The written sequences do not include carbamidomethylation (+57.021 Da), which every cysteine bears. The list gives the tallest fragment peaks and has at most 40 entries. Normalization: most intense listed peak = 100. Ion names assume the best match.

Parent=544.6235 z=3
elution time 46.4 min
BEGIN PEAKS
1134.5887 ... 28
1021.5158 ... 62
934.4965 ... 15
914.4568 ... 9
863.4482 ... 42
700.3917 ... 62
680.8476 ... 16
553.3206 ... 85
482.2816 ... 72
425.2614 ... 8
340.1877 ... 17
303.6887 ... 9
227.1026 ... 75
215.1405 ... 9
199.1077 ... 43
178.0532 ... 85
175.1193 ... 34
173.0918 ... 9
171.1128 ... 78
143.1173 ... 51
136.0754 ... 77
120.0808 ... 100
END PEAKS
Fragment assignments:
m/z 175.12: y1 +R
m/z 425.26: y3 +LH
m/z 482.28: y4 +G
m/z 553.32: y5 +A
m/z 700.39: y6 +F
m/z 863.45: y7 +Y
m/z 934.50: y8 +A
m/z 1021.52: y9 +S
m/z 1134.59: y10 +I
m/z 680.85: y12++ +PE
m/z 171.11: b2 +VA
m/z 914.46: b9-H2O
m/z 143.12: a2
m/z 173.09: int(AT)
m/z 199.11: int(TP)
m/z 227.10: int(PE)
m/z 340.19: int(PEI)
m/z 120.08: imm. F
m/z 136.08: imm. Y
Shortlist:
1. VATPEISAYFAGLHR | almost certain, 99%
Modified residues: none
Theoretical neutral mass: 1630.8467 Da
Mass error: +1.2 ppm
Intensity explained: 89%
Backbone bonds with an ion: 11 of 14
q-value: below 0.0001
From protein: Ferredoxin--NAD+ reductase (RAM_02005, A0A9R0U5V2)
Location: 178-192
Taxon: Amycolatopsis mediterranei
Order not shown by the fragments: V1-A2, P4-E5, L13-H14

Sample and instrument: Sample species: Amycolatopsis mediterranei S699. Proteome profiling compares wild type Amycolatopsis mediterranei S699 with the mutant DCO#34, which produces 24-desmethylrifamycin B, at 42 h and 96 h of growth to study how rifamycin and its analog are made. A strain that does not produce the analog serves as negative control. Sample conditions: material: cells. The digestion used trypsin. The instrument used was Q Exactive.